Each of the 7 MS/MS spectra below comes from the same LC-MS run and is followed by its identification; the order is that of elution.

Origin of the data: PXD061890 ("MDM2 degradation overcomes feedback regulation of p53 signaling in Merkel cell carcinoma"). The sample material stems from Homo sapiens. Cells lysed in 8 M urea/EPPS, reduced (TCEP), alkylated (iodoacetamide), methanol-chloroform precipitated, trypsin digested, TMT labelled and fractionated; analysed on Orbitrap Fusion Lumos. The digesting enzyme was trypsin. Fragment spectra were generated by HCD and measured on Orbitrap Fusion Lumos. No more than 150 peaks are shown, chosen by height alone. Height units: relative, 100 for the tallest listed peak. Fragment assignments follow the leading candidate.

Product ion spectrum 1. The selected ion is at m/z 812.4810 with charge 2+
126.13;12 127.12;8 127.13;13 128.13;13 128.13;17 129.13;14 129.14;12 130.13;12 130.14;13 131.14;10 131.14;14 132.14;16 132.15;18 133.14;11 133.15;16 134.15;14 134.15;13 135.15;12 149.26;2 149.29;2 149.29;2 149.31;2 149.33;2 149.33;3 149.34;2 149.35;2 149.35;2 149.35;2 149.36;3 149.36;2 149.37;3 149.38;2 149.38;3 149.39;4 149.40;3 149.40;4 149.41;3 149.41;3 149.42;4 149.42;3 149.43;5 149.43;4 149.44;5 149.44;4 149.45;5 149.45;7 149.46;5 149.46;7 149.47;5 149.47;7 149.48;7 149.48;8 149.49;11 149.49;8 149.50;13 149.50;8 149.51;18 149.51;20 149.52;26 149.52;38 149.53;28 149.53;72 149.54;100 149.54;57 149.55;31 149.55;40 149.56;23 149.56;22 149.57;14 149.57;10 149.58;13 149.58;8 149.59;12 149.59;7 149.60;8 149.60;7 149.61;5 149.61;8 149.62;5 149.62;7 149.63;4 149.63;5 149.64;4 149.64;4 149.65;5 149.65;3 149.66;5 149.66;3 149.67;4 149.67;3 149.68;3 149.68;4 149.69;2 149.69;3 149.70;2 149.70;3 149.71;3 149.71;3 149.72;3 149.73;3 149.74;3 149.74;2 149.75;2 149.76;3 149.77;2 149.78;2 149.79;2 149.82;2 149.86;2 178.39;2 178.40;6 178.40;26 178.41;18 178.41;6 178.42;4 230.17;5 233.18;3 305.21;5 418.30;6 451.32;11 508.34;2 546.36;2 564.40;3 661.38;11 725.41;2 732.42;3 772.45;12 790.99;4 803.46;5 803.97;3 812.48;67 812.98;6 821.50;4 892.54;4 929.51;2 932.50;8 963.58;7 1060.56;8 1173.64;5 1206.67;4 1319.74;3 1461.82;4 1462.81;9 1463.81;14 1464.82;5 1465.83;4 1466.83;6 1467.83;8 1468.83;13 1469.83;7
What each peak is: 451.32 is y1, 564.40 is y2, 821.50 is y4, 892.54 is y5, 963.58 is y6, 1206.67 is y8, 418.30 is b1, 546.36 is b2, 661.38 is b3, 732.42 is b4, 803.46 is b5, 932.50 is b6, 1060.56 is b7, 1173.64 is b8, 812.48 is precursor²⁺, 305.21 is intact tag, 126.13 is tag reporter, 127.12 is tag reporter, 127.13 is tag reporter, 128.13 is tag reporter, 128.13 is tag reporter, 129.13 is tag reporter, 129.14 is tag reporter, 130.13 is tag reporter, 130.14 is tag reporter, 131.14 is tag reporter, 131.14 is tag reporter, 132.14 is tag reporter, 132.15 is tag reporter, 133.14 is tag reporter, 133.15 is tag reporter, 134.15 is tag reporter, 134.15 is tag reporter, 135.15 is tag reporter, 812.98 is precursor²⁺ 13C
Rank 1: (+304.21)-LQDAAEQLK(+304.21), probability 90%
Modifications: a TMTpro tag on the N-terminus and a TMTpro tag on K9
Chemical formula: C59[13C]14H124N14[15N]4O22
Calculated mass: 1622.9489 Da
Bond coverage: 8 of 8
Protein match: Formin-binding protein 4 (FNBP4, Q8N3X1)
Measured neutral mass: 1622.947 Da

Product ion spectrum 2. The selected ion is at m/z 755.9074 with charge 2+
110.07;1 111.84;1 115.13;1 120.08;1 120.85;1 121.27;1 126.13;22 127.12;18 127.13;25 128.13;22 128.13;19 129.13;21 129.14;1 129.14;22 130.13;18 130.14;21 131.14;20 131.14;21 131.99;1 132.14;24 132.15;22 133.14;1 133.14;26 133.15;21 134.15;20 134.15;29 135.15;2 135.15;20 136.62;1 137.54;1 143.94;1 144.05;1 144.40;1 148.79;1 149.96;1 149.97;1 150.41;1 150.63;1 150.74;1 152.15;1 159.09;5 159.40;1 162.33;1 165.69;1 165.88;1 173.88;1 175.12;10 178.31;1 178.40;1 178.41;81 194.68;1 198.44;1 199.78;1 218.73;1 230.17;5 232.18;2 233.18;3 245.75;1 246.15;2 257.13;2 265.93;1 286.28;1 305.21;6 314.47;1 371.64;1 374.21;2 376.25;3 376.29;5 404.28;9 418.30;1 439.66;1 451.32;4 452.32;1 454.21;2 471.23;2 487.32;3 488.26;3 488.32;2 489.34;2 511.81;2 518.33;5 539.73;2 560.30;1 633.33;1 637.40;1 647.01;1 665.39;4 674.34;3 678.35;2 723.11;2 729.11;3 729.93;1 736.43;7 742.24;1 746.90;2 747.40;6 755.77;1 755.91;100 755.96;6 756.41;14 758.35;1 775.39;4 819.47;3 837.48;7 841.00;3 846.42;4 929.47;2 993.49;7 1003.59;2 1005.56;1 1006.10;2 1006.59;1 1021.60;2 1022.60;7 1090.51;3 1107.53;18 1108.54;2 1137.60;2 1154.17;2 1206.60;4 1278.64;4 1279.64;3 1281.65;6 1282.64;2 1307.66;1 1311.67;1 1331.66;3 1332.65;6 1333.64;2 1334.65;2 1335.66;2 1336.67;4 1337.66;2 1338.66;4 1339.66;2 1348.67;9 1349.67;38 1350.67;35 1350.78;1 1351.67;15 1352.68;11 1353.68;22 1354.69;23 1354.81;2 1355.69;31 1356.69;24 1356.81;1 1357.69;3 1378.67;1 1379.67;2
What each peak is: 175.12 is y1, 246.15 is y2, 374.21 is y3, 488.26 is y4, 674.34 is y5, 775.39 is y6, 846.42 is y7, 993.49 is y8, 1107.53 is y9, 404.28 is b1, 518.33 is b2, 665.39 is b3, 736.43 is b4, 837.48 is b5, 1137.60 is b7, 471.23 is y4-NH3, 758.35 is y6-NH3, 1090.51 is y9-NH3, 819.47 is b5-H2O, 376.29 is a1, 637.40 is a3, 746.90 is precursor-H2O²⁺, 747.40 is precursor-NH3²⁺, 755.91 is precursor²⁺, 120.08 is immonium F, 159.09 is immonium W, 305.21 is intact tag, 126.13 is tag reporter, 127.12 is tag reporter, 127.13 is tag reporter, 128.13 is tag reporter, 128.13 is tag reporter, 129.13 is tag reporter, 129.14 is tag reporter, 129.14 is tag reporter, 130.13 is tag reporter, 130.14 is tag reporter, 131.14 is tag reporter, 131.14 is tag reporter, 132.14 is tag reporter, 132.15 is tag reporter, 133.14 is tag reporter, 133.14 is tag reporter, 133.15 is tag reporter, 134.15 is tag reporter, 134.15 is tag reporter, 135.15 is tag reporter, 135.15 is tag reporter, 756.41 is precursor²⁺ 13C, 1108.54 is y9 13C
Rank 1: (+304.21)-VNFATWNQAR, probability 99%
Modifications: a TMTpro tag on the N-terminus
Chemical formula: C62[13C]7H104N18[15N]2O18
Calculated mass: 1509.8013 Da
Bond coverage: 9 of 9
Protein match: General transcription factor IIF subunit 1 (GTF2F1, P35269)
Measured neutral mass: 1509.800 Da

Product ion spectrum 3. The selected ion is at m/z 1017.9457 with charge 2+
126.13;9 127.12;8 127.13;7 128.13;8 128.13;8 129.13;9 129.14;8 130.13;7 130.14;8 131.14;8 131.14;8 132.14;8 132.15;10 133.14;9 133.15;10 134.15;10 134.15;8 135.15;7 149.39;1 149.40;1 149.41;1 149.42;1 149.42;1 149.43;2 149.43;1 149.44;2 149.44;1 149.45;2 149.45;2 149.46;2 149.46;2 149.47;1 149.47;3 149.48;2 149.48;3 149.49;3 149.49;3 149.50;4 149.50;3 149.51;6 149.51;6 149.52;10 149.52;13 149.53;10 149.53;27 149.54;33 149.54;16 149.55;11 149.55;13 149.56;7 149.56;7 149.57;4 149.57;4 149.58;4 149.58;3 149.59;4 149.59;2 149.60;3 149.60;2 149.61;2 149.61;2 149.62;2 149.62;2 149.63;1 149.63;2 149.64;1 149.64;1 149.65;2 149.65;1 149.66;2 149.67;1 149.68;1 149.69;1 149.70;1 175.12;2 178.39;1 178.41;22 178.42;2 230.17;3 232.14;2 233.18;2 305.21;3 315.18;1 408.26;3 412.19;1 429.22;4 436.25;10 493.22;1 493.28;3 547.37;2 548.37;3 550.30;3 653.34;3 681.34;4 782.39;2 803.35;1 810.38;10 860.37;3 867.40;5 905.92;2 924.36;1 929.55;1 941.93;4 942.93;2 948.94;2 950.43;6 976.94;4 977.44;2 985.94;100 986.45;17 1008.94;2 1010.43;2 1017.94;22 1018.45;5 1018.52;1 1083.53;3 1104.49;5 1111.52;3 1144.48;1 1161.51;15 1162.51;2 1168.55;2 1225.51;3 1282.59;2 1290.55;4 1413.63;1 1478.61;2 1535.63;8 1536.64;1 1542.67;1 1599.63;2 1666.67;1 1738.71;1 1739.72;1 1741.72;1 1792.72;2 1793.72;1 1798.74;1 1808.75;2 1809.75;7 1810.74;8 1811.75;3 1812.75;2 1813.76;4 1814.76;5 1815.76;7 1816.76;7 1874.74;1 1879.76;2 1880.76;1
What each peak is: 175.12 is y1, 232.14 is y2, 493.22 is y4, 924.36 is y9, 1225.51 is y12, 1599.63 is y16, 436.25 is b1, 493.28 is b2, 550.30 is b3, 681.34 is b4, 810.38 is b5, 867.40 is b6, 1111.52 is b8, 1168.55 is b9, 1282.59 is b11, 1413.63 is b12, 1542.67 is b13, 315.18 is y3-CH4SO, 429.22 is y4-CH4SO, 803.35 is y8-CH4SO, 860.37 is y9-CH4SO, 1104.49 is y11-CH4SO, 1161.51 is y12-CH4SO, 1290.55 is y13-CH4SO, 1478.61 is y15-CH4SO, 1535.63 is y16-CH4SO, 408.26 is a1, 653.34 is a4, 782.39 is a5, 1083.53 is a8, 985.94 is precursor-CH4SO²⁺, 1008.94 is precursor-H2O²⁺, 1017.94 is precursor²⁺, 305.21 is intact tag, 126.13 is tag reporter, 127.12 is tag reporter, 127.13 is tag reporter, 128.13 is tag reporter, 128.13 is tag reporter, 129.13 is tag reporter, 129.14 is tag reporter, 130.13 is tag reporter, 130.14 is tag reporter, 131.14 is tag reporter, 131.14 is tag reporter, 132.14 is tag reporter, 132.15 is tag reporter, 133.14 is tag reporter, 133.15 is tag reporter, 134.15 is tag reporter, 134.15 is tag reporter, 135.15 is tag reporter, 986.45 is precursor-CH4SO²⁺ 13C, 1018.45 is precursor²⁺ 13C, 1162.51 is y12-CH4SO 13C, 1536.64 is y16-CH4SO 13C
Rank 1: (+304.21)-MGGMEGPFGGGMENM(+15.99)GR, probability 90%
Modifications: a TMTpro tag on the N-terminus and oxidation on M15
Chemical formula: C76[13C]7H132N22[15N]2O27S4
Calculated mass: 2033.8752 Da
Bond coverage: 13 of 16
Protein match: Heterogeneous nuclear ribonucleoprotein M (HNRNPM, P52272)
Measured neutral mass: 2033.877 Da

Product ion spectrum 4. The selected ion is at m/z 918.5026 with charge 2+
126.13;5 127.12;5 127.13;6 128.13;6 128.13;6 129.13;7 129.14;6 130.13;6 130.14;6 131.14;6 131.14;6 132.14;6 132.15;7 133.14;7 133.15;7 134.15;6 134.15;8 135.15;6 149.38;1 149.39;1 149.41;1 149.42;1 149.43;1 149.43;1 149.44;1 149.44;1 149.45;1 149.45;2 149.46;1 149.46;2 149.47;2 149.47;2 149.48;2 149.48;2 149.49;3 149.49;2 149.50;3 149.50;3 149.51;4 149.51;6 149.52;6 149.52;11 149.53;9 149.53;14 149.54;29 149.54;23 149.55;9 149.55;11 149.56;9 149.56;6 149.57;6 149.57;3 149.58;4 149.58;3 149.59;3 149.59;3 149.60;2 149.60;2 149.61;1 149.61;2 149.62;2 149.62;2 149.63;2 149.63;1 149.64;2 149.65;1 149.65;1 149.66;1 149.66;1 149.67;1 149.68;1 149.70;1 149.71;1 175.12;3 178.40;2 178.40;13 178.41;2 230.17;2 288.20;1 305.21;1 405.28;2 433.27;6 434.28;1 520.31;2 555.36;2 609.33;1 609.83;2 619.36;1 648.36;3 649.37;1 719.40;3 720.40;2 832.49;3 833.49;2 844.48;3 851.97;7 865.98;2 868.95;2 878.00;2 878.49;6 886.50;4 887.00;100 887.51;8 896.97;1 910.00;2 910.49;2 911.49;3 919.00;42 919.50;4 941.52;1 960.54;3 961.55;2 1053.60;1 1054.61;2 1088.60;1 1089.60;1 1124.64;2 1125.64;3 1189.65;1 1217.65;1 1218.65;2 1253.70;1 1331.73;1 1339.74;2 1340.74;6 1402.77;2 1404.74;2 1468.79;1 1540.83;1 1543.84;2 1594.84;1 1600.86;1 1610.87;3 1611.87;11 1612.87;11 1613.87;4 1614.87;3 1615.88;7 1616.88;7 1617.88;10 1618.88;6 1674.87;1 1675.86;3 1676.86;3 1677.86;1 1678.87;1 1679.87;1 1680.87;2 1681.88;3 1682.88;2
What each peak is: 175.12 is y1, 288.20 is y2, 619.36 is y5, 433.27 is b1, 520.31 is b2, 648.36 is b3, 719.40 is b4, 832.49 is b5, 960.54 is b6, 1088.60 is b7, 1217.65 is b8, 555.36 is y5-CH4SO, 1053.60 is y9-CH4SO, 1124.64 is y10-CH4SO, 1339.74 is y12-CH4SO, 405.28 is a1, 1189.65 is a8, 886.50 is precursor-CH4SO²⁺, 910.00 is precursor-NH3²⁺, 305.21 is intact tag, 126.13 is tag reporter, 127.12 is tag reporter, 127.13 is tag reporter, 128.13 is tag reporter, 128.13 is tag reporter, 129.13 is tag reporter, 129.14 is tag reporter, 130.13 is tag reporter, 130.14 is tag reporter, 131.14 is tag reporter, 131.14 is tag reporter, 132.14 is tag reporter, 132.15 is tag reporter, 133.14 is tag reporter, 133.15 is tag reporter, 134.15 is tag reporter, 134.15 is tag reporter, 135.15 is tag reporter, 434.28 is b1 13C, 649.37 is b3 13C, 720.40 is b4 13C, 833.49 is b5 13C, 910.49 is precursor-NH3²⁺ 13C, 961.55 is b6 13C, 1089.60 is b7 13C
Rank 1: (+304.21)-QSQALQQELAM(+15.99)LR, probability 90%
Modifications: a TMTpro tag on the N-terminus and oxidation on M11
Chemical formula: C71[13C]7H135N21[15N]2O25S
Calculated mass: 1834.9896 Da
Bond coverage: 10 of 12
Protein match: Serine/threonine-protein kinase MRCK gamma (CDC42BPG, Q6DT37)
Measured neutral mass: 1834.991 Da

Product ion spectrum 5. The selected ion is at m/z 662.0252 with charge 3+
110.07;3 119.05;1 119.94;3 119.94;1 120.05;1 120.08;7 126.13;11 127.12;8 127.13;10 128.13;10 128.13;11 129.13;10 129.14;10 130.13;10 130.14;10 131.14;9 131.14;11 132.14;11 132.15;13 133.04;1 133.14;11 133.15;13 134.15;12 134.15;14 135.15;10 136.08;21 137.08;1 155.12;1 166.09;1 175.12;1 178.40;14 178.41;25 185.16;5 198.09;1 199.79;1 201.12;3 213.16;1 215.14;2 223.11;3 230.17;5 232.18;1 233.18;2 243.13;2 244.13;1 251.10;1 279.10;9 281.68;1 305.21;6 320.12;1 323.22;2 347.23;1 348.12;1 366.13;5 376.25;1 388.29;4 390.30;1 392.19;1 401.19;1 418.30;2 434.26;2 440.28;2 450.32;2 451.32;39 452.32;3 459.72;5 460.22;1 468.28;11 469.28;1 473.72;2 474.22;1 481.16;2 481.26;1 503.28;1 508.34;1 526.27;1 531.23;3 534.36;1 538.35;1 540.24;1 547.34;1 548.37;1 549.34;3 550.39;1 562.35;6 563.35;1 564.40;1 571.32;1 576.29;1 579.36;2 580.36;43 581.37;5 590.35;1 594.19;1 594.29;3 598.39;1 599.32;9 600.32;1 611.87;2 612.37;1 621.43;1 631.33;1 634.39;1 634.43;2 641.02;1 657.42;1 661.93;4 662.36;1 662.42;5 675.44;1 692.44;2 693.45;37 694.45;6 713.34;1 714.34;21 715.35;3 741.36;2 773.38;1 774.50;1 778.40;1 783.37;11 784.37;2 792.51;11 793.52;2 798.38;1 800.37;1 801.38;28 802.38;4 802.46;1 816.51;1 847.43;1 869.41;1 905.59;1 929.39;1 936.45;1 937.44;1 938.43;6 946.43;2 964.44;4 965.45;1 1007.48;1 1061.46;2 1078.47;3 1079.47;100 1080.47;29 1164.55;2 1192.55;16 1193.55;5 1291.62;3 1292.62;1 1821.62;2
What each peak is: 451.32 is y1, 580.36 is y2, 693.45 is y3, 347.23 is y3²⁺, 792.51 is y4, 905.59 is y5, 468.28 is b1, 599.32 is b2, 714.34 is b3, 801.38 is b4, 964.44 is b5, 1079.47 is b6, 1192.55 is b7, 1291.62 is b8, 562.35 is y2-H2O, 281.68 is y2-H2O²⁺, 675.44 is y3-H2O, 774.50 is y4-H2O, 783.37 is b4-H2O, 946.43 is b5-H2O, 1061.46 is b6-H2O, 440.28 is a1, 571.32 is a2, 773.38 is a4, 936.45 is a5, 1164.55 is a7, 185.16 is int. IV-CO, 213.16 is int. IV, 215.14 is int. LE-CO, 223.11 is int. SY-CO, 243.13 is int. LE, 251.10 is int. SY, 279.10 is int. YD, 348.12 is int. DSY-H2O, 366.13 is int. DSY, 481.16 is int. DSYD, 136.08 is immonium Y, 305.21 is intact tag, 126.13 is tag reporter, 127.12 is tag reporter, 127.13 is tag reporter, 128.13 is tag reporter, 128.13 is tag reporter, 129.13 is tag reporter, 129.14 is tag reporter, 130.13 is tag reporter, 130.14 is tag reporter, 131.14 is tag reporter, 131.14 is tag reporter, 132.14 is tag reporter, 132.15 is tag reporter, 133.14 is tag reporter, 133.15 is tag reporter, 134.15 is tag reporter, 134.15 is tag reporter, 135.15 is tag reporter, 137.08 is immonium Y 13C, 452.32 is y1 13C, 469.28 is b1 13C, 563.35 is y2-H2O 13C, 581.37 is y2 13C, 600.32 is b2 13C, 694.45 is y3 13C, 715.35 is b3 13C, 784.37 is b4-H2O 13C, 793.52 is y4 13C, 802.38 is b4 13C, 965.45 is b5 13C, 1080.47 is b6 13C, 1193.55 is b7 13C, 1292.62 is b8 13C
Rank 1: (+304.21)-YMDSYDIVLEK(+304.21), probability 99%
Modifications: a TMTpro tag on the N-terminus and a TMTpro tag on K11
Chemical formula: C78[13C]14H144N14[15N]4O27S
Calculated mass: 1983.0520 Da
Bond coverage: 10 of 10
Protein match: 7-methylguanosine phosphate-specific 5'-nucleotidase (NT5C3B, Q969T7)
Measured neutral mass: 1983.054 Da

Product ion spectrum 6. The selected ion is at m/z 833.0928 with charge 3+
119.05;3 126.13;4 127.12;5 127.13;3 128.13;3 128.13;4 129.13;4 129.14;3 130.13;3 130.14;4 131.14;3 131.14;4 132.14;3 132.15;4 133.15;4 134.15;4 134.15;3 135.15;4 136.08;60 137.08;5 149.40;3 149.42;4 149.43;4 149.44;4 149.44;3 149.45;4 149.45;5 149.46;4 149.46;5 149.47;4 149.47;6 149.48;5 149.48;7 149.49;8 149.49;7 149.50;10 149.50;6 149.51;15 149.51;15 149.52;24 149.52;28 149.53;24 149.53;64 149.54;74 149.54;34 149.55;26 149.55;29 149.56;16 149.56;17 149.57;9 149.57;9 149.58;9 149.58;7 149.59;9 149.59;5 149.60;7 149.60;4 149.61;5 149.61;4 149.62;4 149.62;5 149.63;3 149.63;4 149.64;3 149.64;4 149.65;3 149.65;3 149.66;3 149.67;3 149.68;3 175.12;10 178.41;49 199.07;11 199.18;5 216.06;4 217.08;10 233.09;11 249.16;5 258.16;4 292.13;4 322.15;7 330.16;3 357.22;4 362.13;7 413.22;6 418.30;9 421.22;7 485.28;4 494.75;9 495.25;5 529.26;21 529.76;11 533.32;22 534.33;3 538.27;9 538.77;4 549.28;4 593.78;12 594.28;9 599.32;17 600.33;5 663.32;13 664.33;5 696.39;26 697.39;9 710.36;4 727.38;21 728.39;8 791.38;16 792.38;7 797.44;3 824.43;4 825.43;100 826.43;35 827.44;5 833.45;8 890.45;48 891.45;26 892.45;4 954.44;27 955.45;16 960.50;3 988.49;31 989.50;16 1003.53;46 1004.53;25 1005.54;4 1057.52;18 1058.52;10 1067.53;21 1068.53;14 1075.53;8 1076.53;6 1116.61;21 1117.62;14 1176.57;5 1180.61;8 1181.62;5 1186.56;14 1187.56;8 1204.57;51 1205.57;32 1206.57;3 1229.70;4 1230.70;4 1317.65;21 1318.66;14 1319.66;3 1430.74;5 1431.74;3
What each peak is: 175.12 is y1, 322.15 is y2, 421.22 is y3, 549.28 is y4, 663.32 is y5, 791.38 is y6, 954.44 is y7, 1067.53 is y8, 1180.61 is y9, 418.30 is b1, 533.32 is b2, 696.39 is b3, 825.43 is b4, 988.49 is b5, 1075.53 is b6, 1204.57 is b7, 1317.65 is b8, 1430.74 is b9, 258.16 is y2-CH4SO, 357.22 is y3-CH4SO, 485.28 is y4-CH4SO, 599.32 is y5-CH4SO, 727.38 is y6-CH4SO, 890.45 is y7-CH4SO, 1003.53 is y8-CH4SO, 1116.61 is y9-CH4SO, 1229.70 is y10-CH4SO, 1057.52 is b6-H2O, 1186.56 is b7-H2O, 797.44 is a4, 960.50 is a5, 1176.57 is a7, 330.16 is int. SEL, 136.08 is immonium Y, 126.13 is tag reporter, 127.12 is tag reporter, 127.13 is tag reporter, 128.13 is tag reporter, 128.13 is tag reporter, 129.13 is tag reporter, 129.14 is tag reporter, 130.13 is tag reporter, 130.14 is tag reporter, 131.14 is tag reporter, 131.14 is tag reporter, 132.14 is tag reporter, 132.15 is tag reporter, 133.15 is tag reporter, 134.15 is tag reporter, 134.15 is tag reporter, 135.15 is tag reporter, 137.08 is immonium Y 13C, 534.33 is b2 13C, 600.33 is y5-CH4SO 13C, 664.33 is y5 13C, 697.39 is b3 13C, 728.39 is y6-CH4SO 13C, 792.38 is y6 13C, 826.43 is b4 13C, 827.44 is b4 13C2, 891.45 is y7-CH4SO 13C, 892.45 is y7-CH4SO 13C2, 955.45 is y7 13C, 989.50 is b5 13C, 1004.53 is y8-CH4SO 13C, 1005.54 is y8-CH4SO 13C2, 1058.52 is b6-H2O 13C, 1068.53 is y8 13C, 1076.53 is b6 13C, 1117.62 is y9-CH4SO 13C, 1181.62 is y9 13C, 1187.56 is b7-H2O 13C, 1205.57 is b7 13C, 1206.57 is b7 13C2, 1230.70 is y10-CH4SO 13C, 1318.66 is b8 13C, 1319.66 is b8 13C2, 1431.74 is b9 13C
Rank 1: (+304.21)-IDYEYSELILYQNQVM(+15.99)R, probability 99%
Modifications: a TMTpro tag on the N-terminus and oxidation on M16
Chemical formula: C106[13C]7H174N24[15N]2O35S
Calculated mass: 2496.2531 Da
Bond coverage: 16 of 16
Protein match: N-alpha-acetyltransferase 16, NatA auxiliary subunit (NAA16, Q6N069)
Measured neutral mass: 2496.257 Da

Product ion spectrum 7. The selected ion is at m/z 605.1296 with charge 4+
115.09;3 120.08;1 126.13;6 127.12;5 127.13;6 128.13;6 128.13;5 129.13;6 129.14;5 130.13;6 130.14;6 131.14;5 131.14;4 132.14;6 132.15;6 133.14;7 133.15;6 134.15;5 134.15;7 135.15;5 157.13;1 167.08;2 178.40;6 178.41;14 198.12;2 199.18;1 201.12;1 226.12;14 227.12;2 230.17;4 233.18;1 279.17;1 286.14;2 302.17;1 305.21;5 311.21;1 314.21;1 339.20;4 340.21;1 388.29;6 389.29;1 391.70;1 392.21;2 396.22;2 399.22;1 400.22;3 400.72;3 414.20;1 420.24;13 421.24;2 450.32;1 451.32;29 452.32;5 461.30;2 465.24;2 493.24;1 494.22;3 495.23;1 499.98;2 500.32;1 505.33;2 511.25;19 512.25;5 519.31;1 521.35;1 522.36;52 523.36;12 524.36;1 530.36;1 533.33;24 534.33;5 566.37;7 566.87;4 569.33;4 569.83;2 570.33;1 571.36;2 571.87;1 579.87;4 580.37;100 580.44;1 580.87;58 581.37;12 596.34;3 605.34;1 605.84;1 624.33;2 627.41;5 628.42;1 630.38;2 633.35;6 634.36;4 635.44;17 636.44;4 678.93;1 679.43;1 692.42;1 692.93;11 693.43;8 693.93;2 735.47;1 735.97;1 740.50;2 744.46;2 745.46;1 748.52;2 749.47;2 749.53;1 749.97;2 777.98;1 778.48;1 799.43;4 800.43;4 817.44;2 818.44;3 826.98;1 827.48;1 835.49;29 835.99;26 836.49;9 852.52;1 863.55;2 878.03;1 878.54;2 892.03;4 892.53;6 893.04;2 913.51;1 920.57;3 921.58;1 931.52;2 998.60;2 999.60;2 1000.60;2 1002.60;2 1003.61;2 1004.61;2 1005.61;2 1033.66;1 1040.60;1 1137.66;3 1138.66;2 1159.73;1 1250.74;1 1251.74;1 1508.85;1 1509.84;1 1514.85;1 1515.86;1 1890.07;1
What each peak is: 451.32 is y1, 522.36 is y2, 635.44 is y3, 748.52 is y4, 863.55 is y5, 920.57 is y6, 1033.66 is y7, 420.24 is b1, 533.33 is b2, 630.38 is b3, 1159.73 is b5, 580.37 is b5²⁺, 692.93 is b7²⁺, 749.47 is b8²⁺, 777.98 is b9²⁺, 835.49 is b10²⁺, 892.03 is b11²⁺, 571.36 is b5-H2O²⁺, 826.98 is b10-NH3²⁺, 505.33 is a2, 198.12 is int. PQ-CO, 226.12 is int. PQ, 286.14 is int. LGD, 339.20 is int. PQL, 396.22 is int. PQLG, 399.22 is int. LGDL, 414.20 is int. QLGD, 511.25 is int. PQLGD, 530.36 is int. PK(+304.21), 624.33 is int. PQLGDL, 627.41 is int. PPK(+304.21), 740.50 is int. LPPK(+304.21), 852.52 is int. PPK(+304.21)PQ, 305.21 is intact tag, 126.13 is tag reporter, 127.12 is tag reporter, 127.13 is tag reporter, 128.13 is tag reporter, 128.13 is tag reporter, 129.13 is tag reporter, 129.14 is tag reporter, 130.13 is tag reporter, 130.14 is tag reporter, 131.14 is tag reporter, 131.14 is tag reporter, 132.14 is tag reporter, 132.15 is tag reporter, 133.14 is tag reporter, 133.15 is tag reporter, 134.15 is tag reporter, 134.15 is tag reporter, 135.15 is tag reporter, 227.12 is int. PQ 13C, 340.21 is int. PQL 13C, 421.24 is b1 13C, 452.32 is y1 13C, 512.25 is int. PQLGD 13C, 523.36 is y2 13C, 524.36 is y2 13C2, 534.33 is b2 13C, 571.87 is b5-H2O²⁺ 13C, 580.87 is b5²⁺ 13C, 581.37 is b5²⁺ 13C2, 628.42 is int. PPK(+304.21) 13C, 636.44 is y3 13C, 693.43 is b7²⁺ 13C, 693.93 is b7²⁺ 13C2, 749.53 is y4 13C, 749.97 is b8²⁺ 13C, 778.48 is b9²⁺ 13C, 827.48 is b10-NH3²⁺ 13C, 835.99 is b10²⁺ 13C, 836.49 is b10²⁺ 13C2, 892.53 is b11²⁺ 13C, 893.04 is b11²⁺ 13C2, 921.58 is y6 13C
Rank 1: (+304.21)-DLPPK(+304.21)PQLGDLLAK(+304.21), probability 99%
Modifications: a TMTpro tag on the N-terminus, a TMTpro tag on K5 and a TMTpro tag on K14
Chemical formula: C93[13C]21H192N20[15N]6O29
Calculated mass: 2416.4875 Da
Bond coverage: 11 of 13
Protein match: Arf-GAP with SH3 domain, ANK repeat and PH domain-containing protein 1 (ASAP1, Q9ULH1)
Measured neutral mass: 2416.489 Da